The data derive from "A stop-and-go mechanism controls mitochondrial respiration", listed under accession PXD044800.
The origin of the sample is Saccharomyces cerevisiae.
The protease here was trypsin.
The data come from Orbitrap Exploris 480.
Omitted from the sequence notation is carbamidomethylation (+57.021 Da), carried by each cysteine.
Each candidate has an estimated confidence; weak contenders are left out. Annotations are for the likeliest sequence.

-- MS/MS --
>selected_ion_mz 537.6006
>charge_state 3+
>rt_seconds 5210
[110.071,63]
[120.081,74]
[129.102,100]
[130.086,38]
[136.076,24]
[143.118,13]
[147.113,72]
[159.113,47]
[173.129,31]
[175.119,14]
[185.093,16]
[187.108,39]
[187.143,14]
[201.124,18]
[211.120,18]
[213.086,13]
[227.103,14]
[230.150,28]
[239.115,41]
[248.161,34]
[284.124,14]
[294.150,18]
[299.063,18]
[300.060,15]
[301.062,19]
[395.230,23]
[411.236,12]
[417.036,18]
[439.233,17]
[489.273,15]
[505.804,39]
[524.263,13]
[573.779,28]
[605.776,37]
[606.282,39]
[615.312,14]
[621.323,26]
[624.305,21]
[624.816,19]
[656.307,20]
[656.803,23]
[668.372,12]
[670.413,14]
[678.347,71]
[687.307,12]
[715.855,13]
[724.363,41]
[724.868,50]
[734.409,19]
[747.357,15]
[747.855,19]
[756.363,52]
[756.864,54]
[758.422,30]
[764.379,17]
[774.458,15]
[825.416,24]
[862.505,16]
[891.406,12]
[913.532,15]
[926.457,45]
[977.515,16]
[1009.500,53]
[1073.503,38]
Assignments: 147.113 [y1] | 248.161 [y2] | 395.230 [y3] | 621.323 [y5] | 678.347 [y6] | 825.416 [y7] | 926.457 [y8] | 1073.503 [y9] | 605.776 [y10++] | 656.307 [y11++] | 756.363 [y13++] | 187.108 [b2] | 129.102 [y1-H2O] | 130.086 [y1-NH3] | 230.150 [y2-H2O] | 1009.500 [y9-CH4SO] | 573.779 [y10-CH4SO++] | 624.305 [y11-CH4SO++] | 724.363 [y13-CH4SO++] | 747.357 [y13-H2O++] | 747.855 [y13-NH3++] | 159.113 [a2] | 173.129 [internal SI-CO] | 201.124 [internal SI] | 211.120 [internal TH-CO] | 227.103 [internal PE] | 239.115 [internal TH] | 284.124 [internal GPE] | 439.233 [internal SITH] | 110.071 [Imm-H] | 120.081 [Imm-F] | 606.282 [y10++ 13C] | 656.803 [y11++ 13C] | 724.868 [y13-CH4SO++ 13C] | 756.864 [y13++ 13C]
ID: VSITHM[Oxidation]TFGPEFTK
Confidence in the match: 0.98
Monoisotopic mass: 1609.7810 Da
Precursor error: -0.7 ppm
Matched intensity: 73%
From protein: Prohibitin-1 (PHB1, P40961)
Protein's organism: Saccharomyces cerevisiae
Measured neutral mass: 1609.780 Da
Cleavage: one end was not made by the enzyme
Residues the ladder does not order: P10-E11